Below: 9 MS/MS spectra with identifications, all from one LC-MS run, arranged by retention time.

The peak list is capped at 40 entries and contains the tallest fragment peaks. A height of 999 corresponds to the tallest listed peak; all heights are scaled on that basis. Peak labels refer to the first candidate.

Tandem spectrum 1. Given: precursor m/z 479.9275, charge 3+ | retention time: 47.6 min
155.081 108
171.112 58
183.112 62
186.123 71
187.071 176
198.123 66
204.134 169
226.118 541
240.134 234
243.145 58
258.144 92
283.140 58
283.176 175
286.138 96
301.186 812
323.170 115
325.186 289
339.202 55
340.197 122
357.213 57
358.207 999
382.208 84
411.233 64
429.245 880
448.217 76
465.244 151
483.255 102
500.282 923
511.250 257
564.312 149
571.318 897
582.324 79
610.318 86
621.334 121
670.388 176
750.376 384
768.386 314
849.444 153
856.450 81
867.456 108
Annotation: 204.134 y2 +GK, 301.186 y3 +P, 358.207 y4 +G, 429.245 y5 +A, 500.282 y6 +A, 571.318 y7 +A, 670.388 y8 +V, 856.450 y10 +GE, 258.144 b2 +EK, 483.255 b4 +PQ, 582.324 b5 +V, 768.386 b7 +GE, 867.456 b8 +V, 186.123 y2-18, 283.176 y3-18, 340.197 y4-18, 240.134 b2-18, 465.244 b4-18, 564.312 b5-18, 621.334 b6-18, 750.376 b7-18, 849.444 b8-18, 155.081 internal GP, 171.112 internal VA, 187.071 internal GE, 198.123 internal PQ-28, 226.118 internal PQ, 283.140 internal AGPG, 286.138 internal VGE, 325.186 internal PQV, 382.208 internal PQVG, 511.250 internal PQVGE, 610.318 internal PQVGEV
Peptide matches:
1) EKPQVGEVAAAGPGK	secure, 99%
Molecular formula: C62H104N18O21

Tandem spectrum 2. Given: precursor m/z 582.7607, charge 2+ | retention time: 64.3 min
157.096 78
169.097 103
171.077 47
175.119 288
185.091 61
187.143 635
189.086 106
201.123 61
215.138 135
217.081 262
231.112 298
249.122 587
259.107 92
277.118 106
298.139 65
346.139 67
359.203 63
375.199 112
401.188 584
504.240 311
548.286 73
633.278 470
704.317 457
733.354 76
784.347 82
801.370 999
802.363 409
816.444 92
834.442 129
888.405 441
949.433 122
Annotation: 175.119 y1 +R, 375.199 y3 +AE, 504.240 y4 +E, 633.278 y5 +E, 704.317 y6 +A, 801.370 y7 +P, 401.188 y7^2+, 888.405 y8 +S, 277.118 b2 +EF, 784.347 y7-17, 259.107 b2-18, 346.139 b3-18, 249.122 a2, 157.096 internal SP-28, 169.097 internal PA, 185.091 internal SP, 298.139 internal PAE
Peptide matches:
1) EFSPAEEAER	secure, 99%
Molecular formula: C49H73N13O20

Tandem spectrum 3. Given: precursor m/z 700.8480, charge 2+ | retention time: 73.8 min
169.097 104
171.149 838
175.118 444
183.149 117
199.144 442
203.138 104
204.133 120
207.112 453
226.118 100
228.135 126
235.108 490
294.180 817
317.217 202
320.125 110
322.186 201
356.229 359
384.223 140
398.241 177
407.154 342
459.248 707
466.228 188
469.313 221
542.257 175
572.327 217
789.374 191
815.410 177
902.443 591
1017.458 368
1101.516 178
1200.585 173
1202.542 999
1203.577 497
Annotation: 175.118 y1 +R, 322.186 y2 +F, 459.248 y3 +H, 572.327 y4 +I, 815.410 y6 +NE, 902.443 y7 +S, 1017.458 y8 +D, 1202.542 y10 +GQ, 199.144 b2 +VV, 384.223 b4 +GQ, 171.149 a2, 356.229 a4
Peptide matches:
1) VVGQDSNEIHFR	secure, 99%
Molecular formula: C60H93N19O20

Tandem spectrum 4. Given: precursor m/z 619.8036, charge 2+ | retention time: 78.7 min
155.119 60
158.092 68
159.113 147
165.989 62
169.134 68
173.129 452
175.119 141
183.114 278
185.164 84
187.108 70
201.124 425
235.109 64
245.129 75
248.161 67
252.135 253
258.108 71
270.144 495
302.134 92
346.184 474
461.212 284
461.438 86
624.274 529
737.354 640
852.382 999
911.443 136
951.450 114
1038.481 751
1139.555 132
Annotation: 175.119 y1 +R, 346.184 y3 +NG, 461.212 y4 +D, 624.274 y5 +Y, 737.354 y6 +L, 852.382 y7 +D, 951.450 y8 +V, 1038.481 y9 +S, 1139.555 y10 +T, 201.124 b2 +VT, 158.092 y1-17, 183.114 b2-18, 270.144 b3-18, 173.129 a2, 159.113 internal SV-28, 187.108 internal SV, 302.134 internal SVD
Peptide matches:
1) VTSVDLYDNGR	secure, 99%
Molecular formula: C52H83N15O20

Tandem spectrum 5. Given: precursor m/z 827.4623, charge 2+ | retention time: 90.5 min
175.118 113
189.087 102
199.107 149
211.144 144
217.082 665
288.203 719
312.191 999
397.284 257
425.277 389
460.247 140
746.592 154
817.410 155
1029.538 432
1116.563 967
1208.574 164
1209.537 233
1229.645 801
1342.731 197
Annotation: 1029.538 y9, 1116.563 y10 +S, 1229.645 y11 +I, 1342.731 y12 +I, 199.107 b2 +TP, 312.191 b3 +L, 425.277 b4 +I, 397.284 a4, 189.087 internal SE-28, 211.144 internal PL, 217.082 internal SE
Peptide matches:
1) TPLIISGQVERPSEK	probable, 90%
Molecular formula: C72H124N20O24

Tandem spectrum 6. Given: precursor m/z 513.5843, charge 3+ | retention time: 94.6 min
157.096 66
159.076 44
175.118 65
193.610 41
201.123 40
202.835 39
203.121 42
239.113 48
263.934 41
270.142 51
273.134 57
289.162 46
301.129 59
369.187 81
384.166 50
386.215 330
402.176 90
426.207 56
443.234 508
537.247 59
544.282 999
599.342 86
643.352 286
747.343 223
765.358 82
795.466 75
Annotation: 175.118 y1 +R, 289.162 y2 +N, 386.215 y3 +P, 193.610 y3^2+, 443.234 y4 +G, 544.282 y5 +T, 643.352 y6 +V, 402.176 b3 +YTH, 765.358 b6 +YSL, 369.187 y3-17, 426.207 y4-17, 384.166 b3-18, 747.343 b6-18, 159.076 internal TG, 201.123 internal SL, 239.113 internal TH, 273.134 internal HY-28, 301.129 internal HY
Peptide matches:
1) YTHYSLMVTGPNR	secure, 99%
Molecular formula: C68H103N19O20S

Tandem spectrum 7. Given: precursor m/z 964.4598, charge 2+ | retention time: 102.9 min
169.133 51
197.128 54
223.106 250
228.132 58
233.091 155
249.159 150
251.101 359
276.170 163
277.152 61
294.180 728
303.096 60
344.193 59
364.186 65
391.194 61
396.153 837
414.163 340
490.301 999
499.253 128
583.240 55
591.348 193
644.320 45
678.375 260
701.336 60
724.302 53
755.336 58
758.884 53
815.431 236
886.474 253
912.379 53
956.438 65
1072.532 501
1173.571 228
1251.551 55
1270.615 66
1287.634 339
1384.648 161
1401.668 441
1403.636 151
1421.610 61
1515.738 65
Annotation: 294.180 y2 +FK, 490.301 y4 +PV, 591.348 y5 +T, 678.375 y6 +S, 815.431 y7 +H, 886.474 y8 +A, 1072.532 y10 +GE, 1173.571 y11 +T, 1287.634 y12 +N, 644.320 y12^2+, 1401.668 y13 +N, 701.336 y13^2+, 251.101 b2 +YS, 414.163 b3 +Y, 755.336 b6 +LNN, 276.170 y2-18, 277.152 y2-17, 499.253 y9-18^2+, 1270.615 y12-17, 1384.648 y13-17, 233.091 b2-18, 396.153 b3-18, 1421.610 b13-17, 223.106 a2, 169.133 internal PV-28, 197.128 internal PV, 228.132 internal LN, 344.193 internal PVF, 364.186 internal SYL, 391.194 internal YLN
Peptide matches:
1) YSYLNNTGEAHSTPVFK	secure, 99%
Molecular formula: C87H126N22O28

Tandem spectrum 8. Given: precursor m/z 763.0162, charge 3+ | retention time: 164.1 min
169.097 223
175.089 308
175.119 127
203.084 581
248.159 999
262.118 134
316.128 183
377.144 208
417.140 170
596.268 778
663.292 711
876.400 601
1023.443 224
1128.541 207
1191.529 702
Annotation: 248.159 y2 +TK, 663.292 y6, 876.400 y8 +NV, 1023.443 y9 +M[Oxidation], 1191.529 y11 +PA, 596.268 y11^2+, 203.084 b2 +AM, 175.089 a2, 169.097 internal PA, 262.118 internal FN, 377.144 internal FND
Peptide matches:
1) AMFNDGVLTFPAM[Oxidation]NVNDADTK	probable, 90%
Molecular formula: C98H151N25O34S2

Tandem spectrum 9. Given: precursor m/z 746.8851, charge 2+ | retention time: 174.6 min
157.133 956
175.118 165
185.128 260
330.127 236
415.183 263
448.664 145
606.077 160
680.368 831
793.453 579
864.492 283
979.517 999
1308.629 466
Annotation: 175.118 y1 +R, 680.368 y6, 793.453 y7 +I, 864.492 y8 +A, 979.517 y9 +D, 1308.629 y12 +DDV, 185.128 b2 +AI, 415.183 b4 +DD, 157.133 a2, 330.127 internal DDV
Peptide matches:
1) AIDDVDAIASYIAR	secure, 99%
Molecular formula: C65H105N17O23

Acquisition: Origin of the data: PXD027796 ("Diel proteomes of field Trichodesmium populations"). Conditions of this sample: organism: Trichodesmium; material: colonies of mixed morphology; setting: open ocean surface, subtropical Atlantic; extract: SDS protein extract, tryptic digest. Protease used: trypsin. Measured on Q Exactive HF.